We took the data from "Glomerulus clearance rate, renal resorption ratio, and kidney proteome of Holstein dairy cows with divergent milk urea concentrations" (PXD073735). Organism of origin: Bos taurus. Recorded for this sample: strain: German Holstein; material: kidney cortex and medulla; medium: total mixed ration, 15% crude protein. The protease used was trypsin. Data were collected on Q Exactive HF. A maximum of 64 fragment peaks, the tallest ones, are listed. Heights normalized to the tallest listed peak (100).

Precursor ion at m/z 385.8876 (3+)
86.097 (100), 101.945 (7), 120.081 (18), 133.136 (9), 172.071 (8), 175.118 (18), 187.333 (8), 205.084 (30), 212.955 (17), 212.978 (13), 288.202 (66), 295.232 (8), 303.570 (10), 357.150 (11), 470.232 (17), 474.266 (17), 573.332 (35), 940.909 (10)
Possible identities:
* NGGQILVADLR (0.99)
Theoretical neutral mass: 1154.6408 Da
Precursor mass error: +0.2 ppm
Matched intensity: 68%
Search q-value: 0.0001
Fragment matches:
- 175.118: y1+
- 288.202: y2+
- 474.266: y4+
- 573.332: y5+
- 172.071: b2+
- 357.150: b4+
- 470.232: b5+
- 86.097: Imm-L/I